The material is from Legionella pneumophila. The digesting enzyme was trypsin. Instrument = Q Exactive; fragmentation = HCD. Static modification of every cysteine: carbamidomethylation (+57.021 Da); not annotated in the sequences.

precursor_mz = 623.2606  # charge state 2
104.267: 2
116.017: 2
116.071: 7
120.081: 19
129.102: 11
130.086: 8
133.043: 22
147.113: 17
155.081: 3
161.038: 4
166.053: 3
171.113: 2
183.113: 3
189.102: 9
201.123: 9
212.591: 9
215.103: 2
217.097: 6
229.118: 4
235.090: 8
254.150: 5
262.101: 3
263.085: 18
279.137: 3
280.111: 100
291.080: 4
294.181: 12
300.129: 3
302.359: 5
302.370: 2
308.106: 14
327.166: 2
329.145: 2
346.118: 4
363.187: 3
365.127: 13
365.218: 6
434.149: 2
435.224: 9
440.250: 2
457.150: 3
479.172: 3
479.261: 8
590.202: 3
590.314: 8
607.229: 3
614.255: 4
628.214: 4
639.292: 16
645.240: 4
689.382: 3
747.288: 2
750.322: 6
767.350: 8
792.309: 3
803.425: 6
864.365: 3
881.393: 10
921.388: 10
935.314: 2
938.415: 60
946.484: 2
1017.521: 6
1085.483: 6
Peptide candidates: {"CFGNQCNAFK": 0.99}
Molecular formula: C52H76N16O16S2; Theoretical neutral mass: 1244.5067 Da; Cleavages seen: 9 of 9; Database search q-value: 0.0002; Measured neutral mass: 1244.507 Da; Peptide ends: one end was not made by the enzyme
Labelled peaks: 120.081 [immonium F]; 129.102 [y1-H2O]; 130.086 [y1-NH3]; 133.043 [a1]; 147.113 [y1]; 280.111 [a2]; 294.181 [y2]; 300.129 [internal GNQ]; 308.106 [b2]; 346.118 [internal CNA]; 365.127 [b3]; 365.218 [y3]; 479.172 [b4]; 479.261 [y4]; 590.202 [b5-NH3]; 607.229 [b5]; 614.255 [precursor-H2O++]; 639.292 [y5]; 750.322 [y6-NH3]; 767.350 [y6]; 864.365 [y7-NH3]; 881.393 [y7]; 921.388 [y8-NH3]; 935.314 [b8-NH3]; 938.415 [y8]; 1085.483 [y9]